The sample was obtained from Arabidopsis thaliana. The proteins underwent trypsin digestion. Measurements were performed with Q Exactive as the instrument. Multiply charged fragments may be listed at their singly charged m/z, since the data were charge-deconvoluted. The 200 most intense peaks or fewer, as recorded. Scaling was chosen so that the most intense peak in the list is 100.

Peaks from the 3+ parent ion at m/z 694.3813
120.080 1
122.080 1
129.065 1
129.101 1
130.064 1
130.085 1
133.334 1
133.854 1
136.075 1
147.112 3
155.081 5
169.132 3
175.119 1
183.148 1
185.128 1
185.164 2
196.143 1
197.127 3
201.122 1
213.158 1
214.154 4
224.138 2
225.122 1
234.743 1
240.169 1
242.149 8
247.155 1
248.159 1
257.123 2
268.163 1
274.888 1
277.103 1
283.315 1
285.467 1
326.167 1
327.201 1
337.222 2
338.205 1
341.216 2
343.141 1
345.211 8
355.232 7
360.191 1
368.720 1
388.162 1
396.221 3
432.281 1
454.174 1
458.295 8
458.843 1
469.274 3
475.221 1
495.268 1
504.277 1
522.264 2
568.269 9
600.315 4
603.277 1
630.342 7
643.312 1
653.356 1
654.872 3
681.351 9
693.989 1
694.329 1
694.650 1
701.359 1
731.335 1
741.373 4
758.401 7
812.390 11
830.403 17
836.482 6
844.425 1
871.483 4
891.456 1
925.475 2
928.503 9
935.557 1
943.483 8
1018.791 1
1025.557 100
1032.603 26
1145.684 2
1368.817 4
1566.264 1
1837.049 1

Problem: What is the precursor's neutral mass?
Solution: Neutral mass = 3 × (m/z − 1.00728) = 2080.122 Da.

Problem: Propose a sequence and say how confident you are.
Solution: IVQQMTEIIPGLQGDLPTK
Confidence: 0.99

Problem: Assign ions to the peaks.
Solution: y1-H2O = 129.101 | y1-NH3 = 130.085 | y1 = 147.112 | internal-PG = 155.081 | a2 = 185.164 | b2 = 213.158 | internal-LQ-CO = 214.154 | internal-LQ = 242.149 | y2 = 248.159 | internal-QQ = 257.123 | internal-IPG = 268.163 | internal-DLP = 326.167 | y3-H2O = 327.201 | b3 = 341.216 | y3 = 345.211 | internal-QQM = 388.162 | internal-PGLQ = 396.221 | y4 = 458.295 | b4 = 469.274 | internal-MTEI = 475.221 | y10-H2O++ = 504.277 | internal-PGLQGD = 568.269 | b5 = 600.315 | y6 = 630.342 | b6 = 701.359 | y7-NH3 = 741.373 | y7 = 758.401 | b7-H2O = 812.390 | b7 = 830.403 | y8 = 871.483 | b8-H2O = 925.475 | y9 = 928.503 | b8 = 943.483 | y10 = 1025.557

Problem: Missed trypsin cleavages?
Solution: No site was missed.

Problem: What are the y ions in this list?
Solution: y1, y2, y3, y4, y6, y7, y8, y9 and y10.

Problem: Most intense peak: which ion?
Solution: The peak at m/z 1025.557 is assigned to y10, which represents the last 10 residues (PGLQGDLPTK), charge 1+.

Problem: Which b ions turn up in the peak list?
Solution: b2, b3, b4, b5, b6, b7 and b8.